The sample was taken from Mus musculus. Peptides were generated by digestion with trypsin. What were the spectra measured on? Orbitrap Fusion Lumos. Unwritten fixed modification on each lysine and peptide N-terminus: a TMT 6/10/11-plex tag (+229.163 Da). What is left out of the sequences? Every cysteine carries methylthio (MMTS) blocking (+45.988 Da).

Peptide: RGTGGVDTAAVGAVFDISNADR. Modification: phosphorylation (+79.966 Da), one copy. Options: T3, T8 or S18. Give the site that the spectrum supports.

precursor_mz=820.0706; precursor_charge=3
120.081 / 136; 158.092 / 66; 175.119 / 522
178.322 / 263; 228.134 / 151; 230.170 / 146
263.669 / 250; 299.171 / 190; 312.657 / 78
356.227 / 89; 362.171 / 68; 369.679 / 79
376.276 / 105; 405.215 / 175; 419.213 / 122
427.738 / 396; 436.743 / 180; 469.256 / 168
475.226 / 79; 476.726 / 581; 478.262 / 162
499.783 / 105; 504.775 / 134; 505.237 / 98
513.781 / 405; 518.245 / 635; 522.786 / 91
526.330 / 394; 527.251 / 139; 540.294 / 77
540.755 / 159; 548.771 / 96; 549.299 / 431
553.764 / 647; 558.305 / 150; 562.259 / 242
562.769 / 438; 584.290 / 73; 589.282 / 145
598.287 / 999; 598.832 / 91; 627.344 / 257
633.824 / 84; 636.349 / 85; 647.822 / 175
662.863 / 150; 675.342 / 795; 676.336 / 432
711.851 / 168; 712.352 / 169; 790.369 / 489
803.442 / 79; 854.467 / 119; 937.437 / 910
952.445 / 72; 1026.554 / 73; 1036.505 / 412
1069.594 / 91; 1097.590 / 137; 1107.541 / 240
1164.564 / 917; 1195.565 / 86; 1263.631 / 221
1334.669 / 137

With the modification on T3 there is a fit to b5++ at 369.679, b6++ at 419.213 and b7++ at 476.726; with it on T8 there is not. When tested against b10++ at 598.287, y8+ at 937.437 and y11+ at 1164.564, the placement at T3 holds and the placement at S18 does not. The modified site is T3, giving RGT(ph)GGVDTAAVGAVFDISNADR.

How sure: 99%
Peaks accounted for:
  175.119 y1+
  475.226 y4+
  562.259 y5+
  675.342 y6+
  790.369 y7+
  937.437 y8+
  1036.505 y9+
  1107.541 y10+
  1164.564 y11+
  1263.631 y12+
  1334.669 y13+
  312.657 b3++
  369.679 b5++
  419.213 b6++
  952.445 b7+
  476.726 b7++
  527.251 b8++
  562.769 b9++
  1195.565 b10+
  598.287 b10++
  647.822 b11++
  676.336 b12++
  711.851 b13++
  158.092 y1-NH3+
  526.330 b3-H3PO4+
  263.669 b3-H3PO4++
  854.467 b7-H3PO4+
  427.738 b7-H3PO4++
  478.262 b8-H3PO4++
  518.245 b8-H2O++
  1026.554 b9-H3PO4+
  513.781 b9-H3PO4++
  553.764 b9-H2O++
  1097.590 b10-H3PO4+
  549.299 b10-H3PO4++
  589.282 b10-H2O++
  598.832 b11-H3PO4++
  627.344 b12-H3PO4++
  662.863 b13-H3PO4++
  228.134 internal-AVG
  299.171 internal-AAVG
  362.171 internal-VFD
  120.081 Imm-F
  230.170 whole tag
  712.352 b13++ 13C